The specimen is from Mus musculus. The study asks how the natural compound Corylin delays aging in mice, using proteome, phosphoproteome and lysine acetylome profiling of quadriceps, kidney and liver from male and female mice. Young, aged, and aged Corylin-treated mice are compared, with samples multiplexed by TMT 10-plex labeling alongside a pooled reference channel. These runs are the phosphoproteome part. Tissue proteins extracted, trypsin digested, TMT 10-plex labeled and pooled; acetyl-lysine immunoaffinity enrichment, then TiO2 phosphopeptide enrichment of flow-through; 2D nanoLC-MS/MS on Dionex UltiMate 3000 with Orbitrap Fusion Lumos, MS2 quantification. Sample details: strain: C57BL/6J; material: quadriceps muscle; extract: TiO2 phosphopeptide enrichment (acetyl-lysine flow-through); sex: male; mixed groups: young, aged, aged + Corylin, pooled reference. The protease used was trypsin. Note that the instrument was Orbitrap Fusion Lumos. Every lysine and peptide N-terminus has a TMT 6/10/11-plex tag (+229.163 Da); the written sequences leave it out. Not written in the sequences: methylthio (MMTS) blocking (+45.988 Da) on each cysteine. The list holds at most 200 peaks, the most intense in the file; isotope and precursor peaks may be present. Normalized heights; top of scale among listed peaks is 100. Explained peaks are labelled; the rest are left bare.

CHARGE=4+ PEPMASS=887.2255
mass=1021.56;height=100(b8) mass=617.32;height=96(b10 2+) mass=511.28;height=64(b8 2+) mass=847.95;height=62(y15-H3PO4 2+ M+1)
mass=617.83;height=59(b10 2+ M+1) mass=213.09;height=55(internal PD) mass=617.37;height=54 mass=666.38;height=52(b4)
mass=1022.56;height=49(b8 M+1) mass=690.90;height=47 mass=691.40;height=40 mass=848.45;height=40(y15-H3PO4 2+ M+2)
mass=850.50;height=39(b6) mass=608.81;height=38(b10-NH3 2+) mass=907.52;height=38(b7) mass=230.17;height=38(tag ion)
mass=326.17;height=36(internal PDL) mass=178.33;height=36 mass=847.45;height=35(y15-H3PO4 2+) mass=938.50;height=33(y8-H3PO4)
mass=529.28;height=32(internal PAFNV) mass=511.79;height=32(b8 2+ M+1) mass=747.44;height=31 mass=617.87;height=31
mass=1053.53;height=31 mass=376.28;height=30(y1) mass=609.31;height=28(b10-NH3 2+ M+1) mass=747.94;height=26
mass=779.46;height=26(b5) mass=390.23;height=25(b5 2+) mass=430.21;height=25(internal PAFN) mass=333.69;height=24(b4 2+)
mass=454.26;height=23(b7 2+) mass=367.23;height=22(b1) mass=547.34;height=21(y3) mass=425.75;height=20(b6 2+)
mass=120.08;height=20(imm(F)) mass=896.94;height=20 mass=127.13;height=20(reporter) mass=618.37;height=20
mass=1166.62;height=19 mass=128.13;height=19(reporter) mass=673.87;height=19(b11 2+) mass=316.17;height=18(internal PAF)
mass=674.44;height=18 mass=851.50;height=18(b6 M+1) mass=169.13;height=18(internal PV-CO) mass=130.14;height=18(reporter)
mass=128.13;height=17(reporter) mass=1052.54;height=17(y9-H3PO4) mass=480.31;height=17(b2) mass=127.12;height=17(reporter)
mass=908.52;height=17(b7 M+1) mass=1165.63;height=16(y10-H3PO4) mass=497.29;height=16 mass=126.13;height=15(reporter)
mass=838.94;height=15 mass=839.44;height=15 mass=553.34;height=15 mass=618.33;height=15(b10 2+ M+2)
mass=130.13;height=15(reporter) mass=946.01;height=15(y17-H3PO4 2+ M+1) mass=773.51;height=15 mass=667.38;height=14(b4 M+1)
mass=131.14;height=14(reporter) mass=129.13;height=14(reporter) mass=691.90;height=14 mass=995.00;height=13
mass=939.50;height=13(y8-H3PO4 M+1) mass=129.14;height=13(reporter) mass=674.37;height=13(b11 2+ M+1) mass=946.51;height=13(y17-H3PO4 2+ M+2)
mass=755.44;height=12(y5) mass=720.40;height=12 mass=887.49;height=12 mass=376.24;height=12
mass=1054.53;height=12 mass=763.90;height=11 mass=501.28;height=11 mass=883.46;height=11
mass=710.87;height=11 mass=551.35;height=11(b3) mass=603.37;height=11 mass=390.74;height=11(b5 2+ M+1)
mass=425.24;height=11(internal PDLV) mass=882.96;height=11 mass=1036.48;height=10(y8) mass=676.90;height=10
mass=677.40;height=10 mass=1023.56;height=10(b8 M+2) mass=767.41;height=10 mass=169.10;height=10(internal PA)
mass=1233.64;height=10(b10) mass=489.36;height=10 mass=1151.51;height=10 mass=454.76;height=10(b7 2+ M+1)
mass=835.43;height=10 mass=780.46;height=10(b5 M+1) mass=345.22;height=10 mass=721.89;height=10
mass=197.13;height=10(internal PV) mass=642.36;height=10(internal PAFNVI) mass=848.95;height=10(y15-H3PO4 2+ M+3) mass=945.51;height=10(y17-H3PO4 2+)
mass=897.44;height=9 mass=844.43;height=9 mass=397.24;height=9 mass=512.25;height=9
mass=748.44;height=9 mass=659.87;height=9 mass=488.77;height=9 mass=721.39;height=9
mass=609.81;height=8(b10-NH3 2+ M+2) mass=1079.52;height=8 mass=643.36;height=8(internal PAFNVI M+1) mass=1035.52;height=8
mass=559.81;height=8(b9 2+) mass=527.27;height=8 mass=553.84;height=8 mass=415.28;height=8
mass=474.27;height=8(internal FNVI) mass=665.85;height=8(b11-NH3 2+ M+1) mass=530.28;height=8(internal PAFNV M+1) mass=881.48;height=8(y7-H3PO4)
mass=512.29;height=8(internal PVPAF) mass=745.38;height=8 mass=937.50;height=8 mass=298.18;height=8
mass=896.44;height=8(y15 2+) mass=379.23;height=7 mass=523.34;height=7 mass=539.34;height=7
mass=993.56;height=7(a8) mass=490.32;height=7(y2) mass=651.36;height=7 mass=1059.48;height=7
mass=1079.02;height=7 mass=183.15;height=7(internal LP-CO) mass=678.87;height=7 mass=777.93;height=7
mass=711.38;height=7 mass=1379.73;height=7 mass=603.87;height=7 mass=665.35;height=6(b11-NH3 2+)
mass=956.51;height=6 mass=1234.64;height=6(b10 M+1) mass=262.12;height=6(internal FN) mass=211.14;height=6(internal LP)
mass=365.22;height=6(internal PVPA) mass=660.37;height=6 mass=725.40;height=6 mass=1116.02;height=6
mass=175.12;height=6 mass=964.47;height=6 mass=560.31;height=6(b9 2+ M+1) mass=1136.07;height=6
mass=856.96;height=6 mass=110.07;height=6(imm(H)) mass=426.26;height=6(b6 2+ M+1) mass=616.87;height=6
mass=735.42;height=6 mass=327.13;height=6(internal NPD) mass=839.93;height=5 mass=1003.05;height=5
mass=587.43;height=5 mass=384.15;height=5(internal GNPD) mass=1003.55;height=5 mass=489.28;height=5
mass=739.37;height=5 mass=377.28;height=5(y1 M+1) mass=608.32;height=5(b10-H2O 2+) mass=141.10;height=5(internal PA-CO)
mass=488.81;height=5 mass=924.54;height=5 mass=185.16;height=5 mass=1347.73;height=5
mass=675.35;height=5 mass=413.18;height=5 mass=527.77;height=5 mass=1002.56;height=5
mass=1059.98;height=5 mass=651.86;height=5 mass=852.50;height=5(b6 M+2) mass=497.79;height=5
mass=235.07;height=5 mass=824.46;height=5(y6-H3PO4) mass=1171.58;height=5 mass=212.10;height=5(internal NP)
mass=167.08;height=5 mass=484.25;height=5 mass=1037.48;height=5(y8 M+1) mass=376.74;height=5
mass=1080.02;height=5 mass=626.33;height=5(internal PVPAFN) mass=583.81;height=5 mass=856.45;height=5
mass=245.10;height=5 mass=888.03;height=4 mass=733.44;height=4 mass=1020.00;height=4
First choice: HIADLAGNPDLVLPVPAFNVINGGS[Phospho]HAGNK
Certainty: high, 99%
Matched intensity: 63%
Bonds covered: 17 of 29
Protein match: Beta-enolase (Eno3, P21550)
Residues: 133-162
Observed mass: 3544.873 Da
Order taken from the database: V12-V15, P16-N22, G23-S25, H26-A27